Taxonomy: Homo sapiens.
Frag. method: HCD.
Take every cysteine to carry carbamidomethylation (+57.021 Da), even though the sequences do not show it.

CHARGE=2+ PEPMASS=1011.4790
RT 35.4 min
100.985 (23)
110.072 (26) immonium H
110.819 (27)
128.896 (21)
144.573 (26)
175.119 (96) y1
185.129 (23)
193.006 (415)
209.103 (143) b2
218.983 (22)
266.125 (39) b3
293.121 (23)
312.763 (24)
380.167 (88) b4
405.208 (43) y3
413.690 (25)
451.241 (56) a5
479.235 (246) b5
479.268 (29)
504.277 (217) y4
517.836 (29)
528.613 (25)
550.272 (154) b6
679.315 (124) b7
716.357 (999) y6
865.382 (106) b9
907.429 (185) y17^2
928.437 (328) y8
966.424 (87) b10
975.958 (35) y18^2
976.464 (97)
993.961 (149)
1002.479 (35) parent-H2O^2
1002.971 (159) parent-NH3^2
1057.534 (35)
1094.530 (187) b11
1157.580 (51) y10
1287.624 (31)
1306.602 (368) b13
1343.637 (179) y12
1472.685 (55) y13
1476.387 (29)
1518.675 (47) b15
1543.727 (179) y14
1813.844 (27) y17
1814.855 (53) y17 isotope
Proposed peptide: AHGNVAEGETKPDPDVTER (confidence 99%)
Formula: C83H132N26O33
Error: -0.8 ppm
Protein's organism: Homo sapiens
Order taken from the database: G8-E9, P12-D13, P14-D15, T17-E18